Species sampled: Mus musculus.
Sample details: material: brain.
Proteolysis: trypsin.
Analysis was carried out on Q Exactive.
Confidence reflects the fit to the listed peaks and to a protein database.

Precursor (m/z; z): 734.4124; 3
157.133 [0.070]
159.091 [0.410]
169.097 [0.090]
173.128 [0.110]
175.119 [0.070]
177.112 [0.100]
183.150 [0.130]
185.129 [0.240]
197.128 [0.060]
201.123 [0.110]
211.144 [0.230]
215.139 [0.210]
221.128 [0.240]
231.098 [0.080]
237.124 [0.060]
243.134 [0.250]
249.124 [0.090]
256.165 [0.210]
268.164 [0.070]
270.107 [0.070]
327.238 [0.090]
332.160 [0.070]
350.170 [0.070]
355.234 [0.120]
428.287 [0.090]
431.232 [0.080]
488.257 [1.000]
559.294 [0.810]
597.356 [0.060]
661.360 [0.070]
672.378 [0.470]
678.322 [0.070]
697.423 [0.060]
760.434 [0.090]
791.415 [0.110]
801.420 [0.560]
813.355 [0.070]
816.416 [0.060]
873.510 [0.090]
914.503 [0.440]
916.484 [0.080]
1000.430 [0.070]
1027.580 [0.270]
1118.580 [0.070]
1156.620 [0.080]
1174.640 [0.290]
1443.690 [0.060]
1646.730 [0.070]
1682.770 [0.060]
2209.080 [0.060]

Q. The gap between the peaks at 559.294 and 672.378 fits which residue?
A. gap=113.084; residue=leucine or isoleucine (L/I); residue mass=113.084

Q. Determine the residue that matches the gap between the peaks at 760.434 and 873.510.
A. The gap equals 113.076 and corresponds to leucine or isoleucine (L/I), which has a residue mass of 113.084.

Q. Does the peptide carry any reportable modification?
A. No.

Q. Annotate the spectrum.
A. 157.133 = a2, 175.119 = y1, 185.129 = b2, 197.128 = internal-LT-H2O, 215.139 = internal-LT, 243.134 = internal-LE, 256.165 = b3, 327.238 = a4, 355.234 = b4, 431.232 = y4, 488.257 = y5, 559.294 = y6, 597.356 = b6, 672.378 = y7, 760.434 = b7, 801.420 = y8, 873.510 = b8, 914.503 = y9, 1027.580 = y10, 1156.620 = y11, 1174.640 = b11

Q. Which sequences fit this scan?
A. LAAVLEYLTAEILELAGNAAR, probability 0.99

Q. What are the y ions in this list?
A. y1, y4, y5, y6, y7, y8, y9, y10 and y11.